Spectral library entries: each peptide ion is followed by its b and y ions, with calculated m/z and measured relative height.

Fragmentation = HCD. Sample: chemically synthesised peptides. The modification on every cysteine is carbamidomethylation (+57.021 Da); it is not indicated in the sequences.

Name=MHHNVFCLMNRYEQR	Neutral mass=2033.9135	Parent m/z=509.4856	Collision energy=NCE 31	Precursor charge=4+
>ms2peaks
175.119,"7" [y1]
260.608,"11" [b4++]
269.107,"4" [b2]
303.178,"16" [y2]
310.142,"15" [b5++]
376.196,"1" [y5++]
383.676,"4" [b6++]
406.166,"9" [b3]
423.866,"1" [y9+++]
432.220,"1" [y3]
433.217,"6" [y6++]
463.692,"3" [b7++]
472.889,"1" [y10+++]
498.738,"27" [y7++]
520.208,"18" [b4]
555.280,"43" [y8++]
589.612,"6" [y13+++]
595.283,"3" [y4]
619.277,"21" [b5]
635.295,"100" [y9++]
708.829,"54" [y10++]
758.363,"4" [y11++]
766.345,"4" [b6]
815.385,"4" [y12++]
883.914,"2" [y13++]

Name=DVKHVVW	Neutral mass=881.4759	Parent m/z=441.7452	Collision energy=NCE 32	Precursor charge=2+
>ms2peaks
205.097,"92" [y1]
290.166,"7" [b5++]
304.166,"18" [y2]
343.198,"8" [b3]
384.232,"6" [y6++]
480.257,"45" [b4]
540.293,"8" [y4]
579.325,"100" [b5]
668.388,"19" [y5]
678.393,"31" [b6]

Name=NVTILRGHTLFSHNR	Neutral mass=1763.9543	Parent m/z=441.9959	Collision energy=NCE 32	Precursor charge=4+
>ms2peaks
175.119,"14" [y1]
213.614,"10" [y3++]
214.119,"12" [b2]
257.130,"9" [y4++]
289.162,"14" [y2]
315.166,"2" [b3]
330.664,"7" [y5++]
387.206,"5" [y6++]
408.883,"2" [y10+++]
426.221,"20" [y3]
446.578,"10" [y11+++]
447.254,"2" [b12+++]
484.272,"14" [y12+++]
513.253,"61" [y4]
517.955,"19" [y13+++]
534.770,"1" [y9++]
612.821,"2" [y10++]
660.321,"100" [y5]
669.363,"26" [y11++]
670.378,"10" [b12++]
725.905,"8" [y12++]
773.405,"22" [y6]
776.429,"6" [y13++]
874.453,"7" [y7]

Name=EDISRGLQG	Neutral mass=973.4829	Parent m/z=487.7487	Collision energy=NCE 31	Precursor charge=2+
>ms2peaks
204.098,"14" [y2]
245.077,"30" [b2]
317.182,"5" [y3]
530.305,"10" [y5]
617.337,"100" [y6]
658.315,"9" [b6]
730.421,"52" [y7]
771.400,"39" [b7]
845.448,"25" [y8]